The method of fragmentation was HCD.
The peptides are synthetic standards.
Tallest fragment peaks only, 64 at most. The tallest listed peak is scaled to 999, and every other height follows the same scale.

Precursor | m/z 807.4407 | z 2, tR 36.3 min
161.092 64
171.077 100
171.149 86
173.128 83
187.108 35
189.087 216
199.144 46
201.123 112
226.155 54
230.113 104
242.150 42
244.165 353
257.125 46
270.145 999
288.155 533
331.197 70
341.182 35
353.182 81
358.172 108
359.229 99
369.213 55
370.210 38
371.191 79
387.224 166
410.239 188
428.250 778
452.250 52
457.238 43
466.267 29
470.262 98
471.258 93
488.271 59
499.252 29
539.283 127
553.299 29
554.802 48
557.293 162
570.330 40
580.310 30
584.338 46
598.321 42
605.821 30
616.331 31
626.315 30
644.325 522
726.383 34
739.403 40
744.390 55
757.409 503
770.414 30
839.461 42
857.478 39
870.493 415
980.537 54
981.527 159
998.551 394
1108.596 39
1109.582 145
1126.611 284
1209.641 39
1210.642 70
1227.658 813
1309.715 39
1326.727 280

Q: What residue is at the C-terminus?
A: Lysine, K.

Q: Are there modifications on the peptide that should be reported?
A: No reportable modification.

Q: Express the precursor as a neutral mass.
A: By the relation M = (m/z − 1.00728) × 2, M is 1612.867 Da.

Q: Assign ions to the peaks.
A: {"161.092": "a2", "171.077": "b2-H2O", "171.149": "int(VV-CO)", "173.128": "int(VT-CO)", "187.108": "int(SV)", "189.087": "b2", "199.144": "int(VV)", "201.123": "int(VT)", "226.155": "y2-H2O", "230.113": "int(TQ)", "242.150": "int(QL)", "244.165": "y2", "257.125": "int(QQ)", "270.145": "b3-H2O", "288.155": "b3", "331.197": "y3", "358.172": "int(TQQ)", "359.229": "a4", "369.213": "b4-H2O", "370.210": "int(QQL)", "387.224": "b4", "410.239": "y4-H2O", "428.250": "y4", "457.238": "int(VTQQ)", "470.262": "b5-H2O", "471.258": "int(TQQL)", "488.271": "b5", "539.283": "y5-H2O", "554.802": "y10-H2O(2+)", "557.293": "y5", "598.321": "b6-H2O", "605.821": "y11-NH3(2+)", "616.331": "b6", "626.315": "y6-H2O", "644.325": "y6", "726.383": "b7-H2O", "739.403": "y7-H2O", "744.390": "b7", "757.409": "y7", "839.461": "b8-H2O", "857.478": "b8", "870.493": "y8", "980.537": "y9-H2O", "981.527": "y9-NH3", "998.551": "y9", "1108.596": "y10-H2O", "1109.582": "y10-NH3", "1126.611": "y10", "1209.641": "y11-H2O", "1210.642": "y11-NH3", "1227.658": "y11", "1326.727": "y12"}

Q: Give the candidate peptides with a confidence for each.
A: TSVVTQQLLSEPSPK
ID confidence: 0.99

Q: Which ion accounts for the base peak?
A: Ion b3-H2O is the peak at m/z 270.145: the first 3 residues (TSV), charge 1+ after loss of water.

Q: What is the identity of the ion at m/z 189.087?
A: That's b2 at m/z 189.087, in other words the first 2 residues (TS), charge 1+.

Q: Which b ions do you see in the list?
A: b2, b3, b4, b5, b6, b7 and b8.

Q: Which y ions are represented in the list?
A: y2, y3, y4, y5, y6, y7, y8, y9, y10, y11 and y12.